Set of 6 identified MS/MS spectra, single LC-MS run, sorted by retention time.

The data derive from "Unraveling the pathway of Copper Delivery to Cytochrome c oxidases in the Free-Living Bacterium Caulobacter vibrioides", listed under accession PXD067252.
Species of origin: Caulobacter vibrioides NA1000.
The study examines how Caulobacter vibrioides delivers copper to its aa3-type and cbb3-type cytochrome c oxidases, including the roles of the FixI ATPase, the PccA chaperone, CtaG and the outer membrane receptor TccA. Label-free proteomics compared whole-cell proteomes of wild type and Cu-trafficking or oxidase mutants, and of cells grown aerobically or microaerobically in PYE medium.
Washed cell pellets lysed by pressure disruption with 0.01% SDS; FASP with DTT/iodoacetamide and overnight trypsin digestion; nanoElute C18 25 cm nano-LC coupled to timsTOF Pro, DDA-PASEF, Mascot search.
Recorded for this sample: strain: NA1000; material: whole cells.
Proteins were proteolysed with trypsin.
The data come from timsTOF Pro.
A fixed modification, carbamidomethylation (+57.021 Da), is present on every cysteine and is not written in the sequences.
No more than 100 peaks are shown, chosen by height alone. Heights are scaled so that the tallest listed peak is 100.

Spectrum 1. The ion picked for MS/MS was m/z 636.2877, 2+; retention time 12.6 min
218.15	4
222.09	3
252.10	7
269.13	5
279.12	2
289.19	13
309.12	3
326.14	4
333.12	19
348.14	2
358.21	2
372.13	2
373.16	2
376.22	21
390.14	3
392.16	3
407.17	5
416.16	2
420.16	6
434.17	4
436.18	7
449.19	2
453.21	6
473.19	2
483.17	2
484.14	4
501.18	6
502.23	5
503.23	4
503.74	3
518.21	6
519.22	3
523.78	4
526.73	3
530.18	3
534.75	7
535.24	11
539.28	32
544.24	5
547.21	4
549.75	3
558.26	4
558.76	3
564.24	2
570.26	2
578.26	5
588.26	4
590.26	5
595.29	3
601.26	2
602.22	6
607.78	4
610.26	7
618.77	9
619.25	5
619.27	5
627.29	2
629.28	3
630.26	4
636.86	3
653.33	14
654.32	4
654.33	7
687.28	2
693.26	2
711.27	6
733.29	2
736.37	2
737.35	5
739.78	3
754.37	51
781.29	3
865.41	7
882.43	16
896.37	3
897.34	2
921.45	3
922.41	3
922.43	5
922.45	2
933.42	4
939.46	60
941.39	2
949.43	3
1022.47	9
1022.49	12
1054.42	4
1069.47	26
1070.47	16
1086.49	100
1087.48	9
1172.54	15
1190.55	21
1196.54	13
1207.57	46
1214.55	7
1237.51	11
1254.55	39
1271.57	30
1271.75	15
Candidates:
* GQM[+15.9949]GQTNYSAAK	99%
Modified residues: oxidation on M3; Calculated monoisotopic mass: 1270.5612 Da; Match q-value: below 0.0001; From protein: Acetoacetyl-CoA reductase (CCNA_00545, A0A0H3C629)
Ions assigned: y2 218.15; y3 289.19; y4 376.22; y5 539.28; y6 653.33; y7 754.37; y8 882.43; y9 939.46; y10 1086.49; y11 1214.55; y11^2 607.78; b3 333.12; b4 390.14; b5 518.21; b6 619.25; b7 733.29; b8 896.37; b10 1054.42; y4-18 358.21; y7-18 736.37; y7-17 737.35; y8-17 865.41; y9-18 921.45; y9-17 922.43; y10-64 1022.49; y10-17 1069.47; y10-18^2 534.75; y10-17^2 535.24; y11-18 1196.54; b3-64 269.13; b4-64 326.14; b4-18 372.13; b5-17 501.18; b6-17 602.22; prec-18^2 627.29; prec 1271.57; internal M[+15.9949]GQT 434.17; y6 M+1 654.33; y10-17 M+1 1070.47

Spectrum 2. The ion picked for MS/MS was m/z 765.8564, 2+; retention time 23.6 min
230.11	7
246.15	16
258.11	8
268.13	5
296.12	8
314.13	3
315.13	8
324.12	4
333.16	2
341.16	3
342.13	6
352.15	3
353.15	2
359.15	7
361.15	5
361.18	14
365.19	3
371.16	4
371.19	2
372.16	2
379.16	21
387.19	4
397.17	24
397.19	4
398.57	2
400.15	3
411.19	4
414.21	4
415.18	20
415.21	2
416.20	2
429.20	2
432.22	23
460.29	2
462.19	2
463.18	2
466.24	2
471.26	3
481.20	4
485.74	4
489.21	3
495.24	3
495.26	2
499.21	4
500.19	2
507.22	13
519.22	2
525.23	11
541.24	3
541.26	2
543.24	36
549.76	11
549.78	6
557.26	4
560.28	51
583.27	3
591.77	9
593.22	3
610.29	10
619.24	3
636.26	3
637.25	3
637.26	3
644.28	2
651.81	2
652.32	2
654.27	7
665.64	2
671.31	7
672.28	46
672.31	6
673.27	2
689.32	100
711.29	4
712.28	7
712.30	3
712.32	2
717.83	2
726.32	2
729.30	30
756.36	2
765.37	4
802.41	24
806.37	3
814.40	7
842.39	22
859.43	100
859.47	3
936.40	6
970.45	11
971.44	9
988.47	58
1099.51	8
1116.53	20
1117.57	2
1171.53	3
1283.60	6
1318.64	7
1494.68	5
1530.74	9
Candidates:
* [-17.0265]-QTTTQEGIEQADAR	99%
Modified residues: cyclisation to pyroglutamate on the N-terminus; Calculated monoisotopic mass: 1529.6958 Da; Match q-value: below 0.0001; From protein: non-specific protein-tyrosine kinase (CCNA_00163, A0A0H3C4L4)
Ions assigned: y2 246.15; y3 361.18; y4 432.22; y5 560.28; y6 689.32; y7 802.41; y8 859.43; y9 988.47; y10 1116.53; y12 1318.64; b3 314.13; b4 415.18; b5 543.24; b6 672.28; b7 729.30; b8 842.39; y4-18 414.21; y6-18 671.31; y9-18^2 485.74; y10-18^2 549.76; b3-18 296.12; b4-18 397.17; b5-18 525.23; b6-18 654.27; b7-18 711.29; b7-17 712.28; a4 387.19; a8 814.40; internal TQ 230.11; internal QE 258.11; internal QEG 315.13; internal TQE 359.15; internal IEQ 371.19; internal EGIE 429.20; y6-18 M+1 672.31; b7-18 M+1 712.30

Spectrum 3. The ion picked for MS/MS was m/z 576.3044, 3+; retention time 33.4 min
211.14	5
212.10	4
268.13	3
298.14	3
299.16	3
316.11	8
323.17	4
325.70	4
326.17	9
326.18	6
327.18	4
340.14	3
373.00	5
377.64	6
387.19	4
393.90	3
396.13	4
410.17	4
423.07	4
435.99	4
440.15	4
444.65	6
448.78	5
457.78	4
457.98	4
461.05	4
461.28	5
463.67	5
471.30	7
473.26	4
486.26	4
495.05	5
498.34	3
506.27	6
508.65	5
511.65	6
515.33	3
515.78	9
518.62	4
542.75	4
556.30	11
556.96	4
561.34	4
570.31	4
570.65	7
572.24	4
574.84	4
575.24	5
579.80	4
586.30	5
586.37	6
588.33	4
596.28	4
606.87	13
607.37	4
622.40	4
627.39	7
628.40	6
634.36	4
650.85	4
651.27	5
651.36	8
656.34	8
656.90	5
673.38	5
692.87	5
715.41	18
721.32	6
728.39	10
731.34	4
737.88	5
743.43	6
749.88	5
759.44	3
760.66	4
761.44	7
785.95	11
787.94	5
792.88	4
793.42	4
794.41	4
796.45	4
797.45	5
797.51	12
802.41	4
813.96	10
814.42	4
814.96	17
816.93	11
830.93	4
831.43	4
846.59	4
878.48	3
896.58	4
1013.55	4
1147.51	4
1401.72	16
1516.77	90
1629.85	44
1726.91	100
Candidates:
* PLDTAAEDRDLILER	99%
Modified residues: none; Calculated monoisotopic mass: 1725.8897 Da; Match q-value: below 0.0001; From protein: Hydrophobic ligand-binding SRPBCC domain protein (CCNA_03173, A0A0H3CE50)
Ions assigned: y7^2 457.78; y9^2 579.80; y11^2 650.85; y12 1401.72; y13 1516.77; y14 1629.85; b2 211.14; b3 326.17; b10^2 542.75; y12-17^2 692.87; y13-18^2 749.88; prec-18^3 570.31; internal AED 316.11

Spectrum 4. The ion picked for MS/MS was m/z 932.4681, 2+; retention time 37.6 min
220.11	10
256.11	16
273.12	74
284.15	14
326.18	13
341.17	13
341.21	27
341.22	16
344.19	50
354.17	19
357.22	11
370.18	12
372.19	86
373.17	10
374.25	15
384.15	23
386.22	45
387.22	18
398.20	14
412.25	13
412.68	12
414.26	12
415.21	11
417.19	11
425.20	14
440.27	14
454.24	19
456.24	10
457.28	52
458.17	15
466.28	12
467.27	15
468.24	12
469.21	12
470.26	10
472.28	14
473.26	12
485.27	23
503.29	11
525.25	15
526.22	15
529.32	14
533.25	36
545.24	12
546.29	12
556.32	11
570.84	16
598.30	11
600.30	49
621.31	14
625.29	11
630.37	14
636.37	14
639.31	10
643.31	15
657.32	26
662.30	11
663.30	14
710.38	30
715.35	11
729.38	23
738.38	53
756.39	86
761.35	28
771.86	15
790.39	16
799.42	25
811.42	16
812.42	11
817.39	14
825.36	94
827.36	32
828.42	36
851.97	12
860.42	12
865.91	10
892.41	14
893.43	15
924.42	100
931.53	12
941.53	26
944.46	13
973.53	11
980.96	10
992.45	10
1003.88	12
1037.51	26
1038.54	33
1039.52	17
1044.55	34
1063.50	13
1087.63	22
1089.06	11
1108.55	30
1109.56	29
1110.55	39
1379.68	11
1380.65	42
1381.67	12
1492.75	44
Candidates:
* GSQVIDGVAIVYEM[+15.9949]PGGR	99%
Modified residues: oxidation on M14; Calculated monoisotopic mass: 1862.9196 Da; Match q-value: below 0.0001; From protein: Uncharacterized protein (CCNA_00895, A0A0H3C6K5)
Ions assigned: y4 386.22; y5 533.25; y6 662.30; y7 825.36; y8 924.42; y9 1037.51; y10 1108.55; y13 1379.68; y14 1492.75; b3 273.12; b4 372.19; b5 485.27; b6 600.30; b7 657.32; b8 756.39; y6-64 598.30; y10-64 1044.55; b4-18 354.17; b5-17 468.24; b7-18 639.31; b8-18 738.38; a4 344.19; a5 457.28; internal QVID 456.24; y4 M+1 387.22

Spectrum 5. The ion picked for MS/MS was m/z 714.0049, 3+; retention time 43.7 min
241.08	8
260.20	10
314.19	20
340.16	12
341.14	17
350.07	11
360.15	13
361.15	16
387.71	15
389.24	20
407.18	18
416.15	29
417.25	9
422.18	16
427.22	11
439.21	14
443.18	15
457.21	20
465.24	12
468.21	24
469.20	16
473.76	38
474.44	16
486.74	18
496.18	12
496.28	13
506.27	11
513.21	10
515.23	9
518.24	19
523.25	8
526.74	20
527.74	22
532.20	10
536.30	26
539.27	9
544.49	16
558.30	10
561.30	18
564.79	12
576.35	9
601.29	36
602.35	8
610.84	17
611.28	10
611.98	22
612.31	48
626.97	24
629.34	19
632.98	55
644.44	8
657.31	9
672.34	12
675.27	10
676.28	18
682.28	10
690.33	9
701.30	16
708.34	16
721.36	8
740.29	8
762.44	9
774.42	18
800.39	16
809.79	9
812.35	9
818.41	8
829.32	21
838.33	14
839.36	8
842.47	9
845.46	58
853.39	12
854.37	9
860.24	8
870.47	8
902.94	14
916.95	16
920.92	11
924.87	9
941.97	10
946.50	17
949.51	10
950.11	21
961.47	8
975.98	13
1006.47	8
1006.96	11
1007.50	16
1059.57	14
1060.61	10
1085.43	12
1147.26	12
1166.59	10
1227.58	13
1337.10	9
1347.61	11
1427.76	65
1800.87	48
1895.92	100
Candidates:
* QDPPFDM[+15.9949]AYITATHFLEK	90%
Modified residues: oxidation on M7; Calculated monoisotopic mass: 2138.9983 Da; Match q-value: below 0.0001; From protein: Glutathione synthetase (gshB, Q9ABS9)
Ions assigned: y3 389.24; y4 536.30; y6 774.42; y6^2 387.71; y7 845.46; y8 946.50; y8^2 473.76; y9 1059.57; y16^3 632.98; y17^2 1006.47; b3 341.14; y8-17^2 465.24; b6-18 682.28; b7-18 829.32; prec-17^3 708.34

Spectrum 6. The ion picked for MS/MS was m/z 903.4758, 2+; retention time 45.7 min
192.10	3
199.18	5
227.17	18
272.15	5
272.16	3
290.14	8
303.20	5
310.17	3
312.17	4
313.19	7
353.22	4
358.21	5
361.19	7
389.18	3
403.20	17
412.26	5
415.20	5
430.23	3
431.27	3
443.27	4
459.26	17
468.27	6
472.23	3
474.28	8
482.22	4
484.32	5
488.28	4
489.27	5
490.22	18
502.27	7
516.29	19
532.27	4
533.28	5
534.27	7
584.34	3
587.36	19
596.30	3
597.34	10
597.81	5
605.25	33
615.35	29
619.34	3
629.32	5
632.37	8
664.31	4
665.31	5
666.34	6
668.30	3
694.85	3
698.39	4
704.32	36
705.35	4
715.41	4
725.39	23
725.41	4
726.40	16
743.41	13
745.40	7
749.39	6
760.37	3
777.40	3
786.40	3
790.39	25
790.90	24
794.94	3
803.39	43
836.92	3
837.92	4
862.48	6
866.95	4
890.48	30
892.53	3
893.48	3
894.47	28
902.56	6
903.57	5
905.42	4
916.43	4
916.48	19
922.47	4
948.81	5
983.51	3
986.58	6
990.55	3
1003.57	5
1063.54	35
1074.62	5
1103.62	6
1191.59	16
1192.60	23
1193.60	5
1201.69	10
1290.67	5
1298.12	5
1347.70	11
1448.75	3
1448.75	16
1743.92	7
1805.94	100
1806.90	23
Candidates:
* LLMTGVQFLVVDEADR	99%
Modified residues: none; Calculated monoisotopic mass: 1804.9393 Da; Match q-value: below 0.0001; From protein: DEAD-box ATP-dependent RNA helicase RhpA (rhlB, A0A0H3C8I9)
Ions assigned: y2 290.14; y3 361.19; y4 490.22; y5 605.25; y6 704.32; y7 803.39; y8 916.48; y9 1063.54; y9^2 532.27; y10 1191.59; y10^2 596.30; y11 1290.67; y12 1347.70; y13 1448.75; y14^2 790.39; b2 227.17; b3 358.21; b4 459.26; b5 516.29; b6 615.35; b7 743.41; b8 890.48; b9 1003.57; b11 1201.69; y15-18^2 837.92; b6-18 597.34; b7-18 725.41; a2 199.18; a4 431.27; a6 587.36; a7 715.41; a8 862.48; prec-18^2 894.47; prec 1805.94; internal LMTG 403.20; internal VQFL 488.28; y14^2 M+1 790.90; y10 M+1 1192.60; y10 M+2 1193.60